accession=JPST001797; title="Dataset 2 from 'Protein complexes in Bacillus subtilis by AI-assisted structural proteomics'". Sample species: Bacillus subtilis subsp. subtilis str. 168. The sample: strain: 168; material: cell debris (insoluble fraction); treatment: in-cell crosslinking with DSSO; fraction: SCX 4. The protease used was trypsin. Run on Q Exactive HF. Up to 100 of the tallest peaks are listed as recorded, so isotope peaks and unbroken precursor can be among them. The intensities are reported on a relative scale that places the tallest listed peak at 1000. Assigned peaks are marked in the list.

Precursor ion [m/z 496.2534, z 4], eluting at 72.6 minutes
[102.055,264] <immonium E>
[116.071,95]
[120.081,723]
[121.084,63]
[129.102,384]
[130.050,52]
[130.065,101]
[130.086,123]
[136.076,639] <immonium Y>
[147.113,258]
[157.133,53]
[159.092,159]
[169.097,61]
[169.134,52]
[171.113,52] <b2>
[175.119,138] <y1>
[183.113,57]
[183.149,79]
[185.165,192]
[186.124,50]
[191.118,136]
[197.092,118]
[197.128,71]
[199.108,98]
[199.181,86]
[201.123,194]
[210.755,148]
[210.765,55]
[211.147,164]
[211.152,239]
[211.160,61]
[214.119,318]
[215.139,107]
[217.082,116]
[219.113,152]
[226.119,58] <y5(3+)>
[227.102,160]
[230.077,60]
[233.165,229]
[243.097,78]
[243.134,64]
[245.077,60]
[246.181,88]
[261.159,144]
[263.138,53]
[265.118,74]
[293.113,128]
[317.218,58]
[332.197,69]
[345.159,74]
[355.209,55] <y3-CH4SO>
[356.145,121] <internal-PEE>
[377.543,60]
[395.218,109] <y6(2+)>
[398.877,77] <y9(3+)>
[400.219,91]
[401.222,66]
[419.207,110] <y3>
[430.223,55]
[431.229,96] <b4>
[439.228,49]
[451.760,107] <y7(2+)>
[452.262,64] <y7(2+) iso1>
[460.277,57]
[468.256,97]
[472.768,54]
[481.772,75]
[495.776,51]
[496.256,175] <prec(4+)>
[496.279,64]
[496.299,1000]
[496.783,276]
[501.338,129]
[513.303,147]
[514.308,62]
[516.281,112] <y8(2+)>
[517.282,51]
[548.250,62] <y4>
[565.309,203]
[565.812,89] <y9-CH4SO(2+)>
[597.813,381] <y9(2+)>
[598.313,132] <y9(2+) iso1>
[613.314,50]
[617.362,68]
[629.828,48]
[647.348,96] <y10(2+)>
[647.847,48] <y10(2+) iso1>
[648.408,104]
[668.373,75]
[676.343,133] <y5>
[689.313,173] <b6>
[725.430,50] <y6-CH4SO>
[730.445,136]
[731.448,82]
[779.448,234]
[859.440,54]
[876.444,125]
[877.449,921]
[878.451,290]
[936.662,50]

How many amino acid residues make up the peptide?
A total of 16 residues.

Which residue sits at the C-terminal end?
Arginine, written R.

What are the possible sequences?
LGYPEEVYELLKEPM(+15.99)R
Posterior probability: 99%
Other contenders: none found

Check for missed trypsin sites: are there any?
Cleavage did not occur after K12; the total is 1.

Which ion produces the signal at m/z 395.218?
The ion at m/z 395.218 is y6(2+), corresponding to the last 6 residues (LKEPMR), charge 2+.